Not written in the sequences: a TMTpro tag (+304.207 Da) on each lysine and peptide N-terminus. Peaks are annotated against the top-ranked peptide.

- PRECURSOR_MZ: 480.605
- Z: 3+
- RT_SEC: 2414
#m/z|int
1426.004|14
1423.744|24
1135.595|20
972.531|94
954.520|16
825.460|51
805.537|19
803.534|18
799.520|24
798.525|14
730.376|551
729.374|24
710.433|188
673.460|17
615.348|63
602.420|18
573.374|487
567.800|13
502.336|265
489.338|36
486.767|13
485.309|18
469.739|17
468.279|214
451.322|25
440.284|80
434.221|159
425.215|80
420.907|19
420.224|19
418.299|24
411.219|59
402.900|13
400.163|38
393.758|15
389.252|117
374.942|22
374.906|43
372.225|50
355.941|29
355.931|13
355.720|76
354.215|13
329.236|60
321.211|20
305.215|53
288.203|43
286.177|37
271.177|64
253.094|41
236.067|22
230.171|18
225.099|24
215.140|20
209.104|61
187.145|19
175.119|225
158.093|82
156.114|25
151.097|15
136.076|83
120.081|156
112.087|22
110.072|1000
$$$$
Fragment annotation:
ion	m/z
immonium H	110.072
b3	730.376
y5	573.374
y4	502.336
y1	175.119
b1	468.279
y6	710.433
b4 2+	434.221
immonium F	120.081
y3	389.252
y8	972.531
immonium Y	136.076
y1-NH3	158.093
b4-H2O 2+	425.215
a1	440.284
y6 2+	355.720
y2-NH3	271.177
b2	615.348
internal-HA	209.104
tag ion	305.215
y7	825.460
y3-NH3	372.225
y2	288.203
internal-DH	253.094
internal-FDH	400.163
internal-ALT	286.177
internal-DH-CO	225.099
immonium R-NH3	112.087
internal-LT	215.140
internal-LT-CO	187.145
y4-NH3	485.309
b5 2+	469.739
y8-H2O	954.520
y8 2+	486.767
b7-H2O 2+	567.800
Leading candidate: YFDHALTLR
Reliability: near certain
Molecular formula: C61[13C]7H103N15[15N]2O17
Bond coverage: 8 of 8
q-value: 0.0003

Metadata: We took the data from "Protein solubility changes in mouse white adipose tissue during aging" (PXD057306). Sample source (organism): Mus musculus. The study examines how protein solubility (the insoluble proteome) changes in mouse white adipose tissue with aging. Soluble and insoluble tissue fractions were labeled with 18-plex TMT, pooled into one mix, and analyzed as a series of basic pH reverse phase fractions. The sample: run type: fraction series; material: white adipose tissue; fraction: basic pH reverse phase fraction 40. The proteins underwent trypsin digestion. Note that the data were acquired on Q Exactive HF with HCD fragmentation.